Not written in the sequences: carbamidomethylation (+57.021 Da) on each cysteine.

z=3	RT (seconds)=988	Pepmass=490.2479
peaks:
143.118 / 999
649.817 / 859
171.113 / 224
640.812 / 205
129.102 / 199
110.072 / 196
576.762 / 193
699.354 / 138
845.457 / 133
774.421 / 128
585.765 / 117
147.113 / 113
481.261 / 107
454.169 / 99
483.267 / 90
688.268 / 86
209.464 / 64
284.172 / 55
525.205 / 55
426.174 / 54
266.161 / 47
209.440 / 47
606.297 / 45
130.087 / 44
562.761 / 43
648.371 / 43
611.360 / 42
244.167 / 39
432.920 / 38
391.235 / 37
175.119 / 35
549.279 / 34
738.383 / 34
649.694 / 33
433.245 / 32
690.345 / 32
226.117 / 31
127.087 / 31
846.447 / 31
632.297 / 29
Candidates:
- AVSNDHAYKAQHK	0.99
Modified residues: none
Chemical formula: C63H97N21O20
Calculated monoisotopic mass: 1467.7219 Da
Mass error: -0.0 ppm
Share of listed intensity explained: 76%
Backbone bonds with an ion: 10 of 12
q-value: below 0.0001
Order not shown by the fragments: D5-H6, A10-Q11
Ions assigned: {"143.118": "a2", "649.817": "y11(2+)", "171.113": "b2", "640.812": "y11-H2O(2+)", "129.102": "y1-H2O", "110.072": "immonium H", "699.354": "y12(2+)", "845.457": "y7", "774.421": "y6", "147.113": "y1", "454.169": "int. SNDH", "483.267": "y4", "284.172": "y2", "266.161": "y2-H2O", "606.297": "y10(2+)", "130.087": "y1-NH3", "611.360": "y5", "549.279": "y9(2+)", "690.345": "y12-H2O(2+)"}

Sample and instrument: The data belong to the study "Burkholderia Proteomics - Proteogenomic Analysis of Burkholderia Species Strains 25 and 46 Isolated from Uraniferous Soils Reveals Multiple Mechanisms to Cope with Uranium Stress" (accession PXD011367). The analysed material came from Burkholderia sp. H5.7(2011). Experimental condition: strain: SRS-46; genome: SAMN08567954; material: cells; treatment: untreated (no uranium); dose: 0 µM uranium; time: 1 day; medium: 4 M medium with 0.04% yeast extract. Proteins were proteolysed with trypsin. For these measurements the instrument was Q Exactive.